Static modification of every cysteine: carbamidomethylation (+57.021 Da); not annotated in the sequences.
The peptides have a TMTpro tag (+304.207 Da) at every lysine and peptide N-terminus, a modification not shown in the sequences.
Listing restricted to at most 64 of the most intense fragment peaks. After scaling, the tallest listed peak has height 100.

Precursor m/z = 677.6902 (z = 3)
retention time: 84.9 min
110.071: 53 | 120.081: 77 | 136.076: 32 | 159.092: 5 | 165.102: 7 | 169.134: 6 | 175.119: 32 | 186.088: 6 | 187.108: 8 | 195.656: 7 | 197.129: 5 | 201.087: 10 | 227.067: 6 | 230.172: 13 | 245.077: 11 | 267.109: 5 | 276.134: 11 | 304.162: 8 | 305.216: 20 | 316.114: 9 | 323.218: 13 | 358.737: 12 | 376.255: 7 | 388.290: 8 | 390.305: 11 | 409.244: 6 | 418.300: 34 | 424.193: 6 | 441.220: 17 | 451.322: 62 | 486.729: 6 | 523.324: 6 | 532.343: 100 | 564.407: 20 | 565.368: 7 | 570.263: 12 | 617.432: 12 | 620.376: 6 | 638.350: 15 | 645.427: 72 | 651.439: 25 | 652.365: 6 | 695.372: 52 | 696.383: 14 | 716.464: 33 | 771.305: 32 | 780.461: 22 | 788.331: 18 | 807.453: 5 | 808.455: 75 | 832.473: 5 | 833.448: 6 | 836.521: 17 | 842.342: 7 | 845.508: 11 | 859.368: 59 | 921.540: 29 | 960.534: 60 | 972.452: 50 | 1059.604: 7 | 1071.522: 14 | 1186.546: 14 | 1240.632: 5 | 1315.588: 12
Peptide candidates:
  INLAEDVLAW[Dioxidation]EHER (confidence 90%)
Modifications: dioxidation on W10 | Molecular formula: C83[13C]7H140N22[15N]2O29 | Cleavages seen: 13 of 13 | Protein: BOS complex subunit NCLN (NCLN, Q969V3)
Identified fragments:
110.071  H immonium
159.092  W immonium
175.119  y1
201.087  internal AE
227.067  internal ED-H2O
245.077  internal ED
267.109  internal EH
304.162  y2
305.216  cleaved tag
316.114  internal AED
390.305  a1
418.300  b1
424.193  y3-NH3
441.220  y3
486.729  y7++
532.343  b2
570.263  y4
617.432  a3
645.427  b3
716.464  b4
771.305  y5-NH3
788.331  y5
842.342  y6-NH3
845.508  b5
859.368  y6
960.534  b6
972.452  y7
1059.604  b7
1071.522  y8
1186.546  y9
1315.588  y10

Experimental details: Derived from Homo sapiens. Protease: trypsin. Dissociation method: HCD.